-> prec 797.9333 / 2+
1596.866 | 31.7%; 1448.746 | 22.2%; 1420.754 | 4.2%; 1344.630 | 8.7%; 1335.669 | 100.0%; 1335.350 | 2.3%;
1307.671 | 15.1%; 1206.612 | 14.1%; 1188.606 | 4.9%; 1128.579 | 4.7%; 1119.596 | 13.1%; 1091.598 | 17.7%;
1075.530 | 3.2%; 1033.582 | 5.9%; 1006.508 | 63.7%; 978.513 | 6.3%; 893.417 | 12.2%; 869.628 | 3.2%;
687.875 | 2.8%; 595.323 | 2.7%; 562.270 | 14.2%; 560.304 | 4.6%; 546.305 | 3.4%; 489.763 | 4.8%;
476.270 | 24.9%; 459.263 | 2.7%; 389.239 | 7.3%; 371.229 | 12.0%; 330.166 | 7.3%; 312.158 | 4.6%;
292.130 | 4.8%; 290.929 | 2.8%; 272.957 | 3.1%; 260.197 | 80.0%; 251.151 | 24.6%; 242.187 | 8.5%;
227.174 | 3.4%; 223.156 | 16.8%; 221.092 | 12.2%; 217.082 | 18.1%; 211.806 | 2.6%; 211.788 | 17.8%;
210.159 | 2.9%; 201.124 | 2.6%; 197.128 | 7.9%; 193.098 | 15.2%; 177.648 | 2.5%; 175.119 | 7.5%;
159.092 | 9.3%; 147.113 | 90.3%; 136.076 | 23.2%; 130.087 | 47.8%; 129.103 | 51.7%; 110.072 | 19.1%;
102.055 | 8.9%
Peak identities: 102.055 is immonium E, 129.103 is y(1)-H2O, 130.087 is y(1)-NH3, 136.076 is immonium Y, 147.113 is y(1), 193.098 is a(2), 201.124 is internal-IS, 217.082 is internal-SE, 221.092 is b(2), 227.174 is internal-LI, 242.187 is y(2)-H2O, 260.197 is y(2), 292.130 is b(3), 330.166 is internal-ISE, 371.229 is y(3)-H2O, 389.239 is y(3), 476.270 is y(4), 560.304 is b(10)²⁺, 562.270 is b(5), 893.417 is b(8), 978.513 is a(9), 1006.508 is b(9), 1033.582 is y(9), 1091.598 is a(10), 1119.596 is b(10), 1188.606 is b(11)-H2O, 1206.612 is b(11), 1307.671 is a(12), 1335.669 is b(12), 1420.754 is a(13), 1448.746 is b(13)
Top hit: GYANRPSFLISEIK (almost certain)
PTMs: none; Formula: C73H115N19O21; Theoretical neutral mass: 1593.8515 Da; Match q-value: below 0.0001; Protein's organism: Bacillus subtilis; Order not shown by the fragments: G1-Y2, N4-R5, P6-F8

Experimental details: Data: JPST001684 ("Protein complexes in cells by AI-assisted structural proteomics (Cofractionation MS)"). Organism of origin: Bacillus subtilis subsp. subtilis str. 168. Sample details: strain: 168. Digestion enzyme: trypsin. Instrument of acquisition: Q Exactive.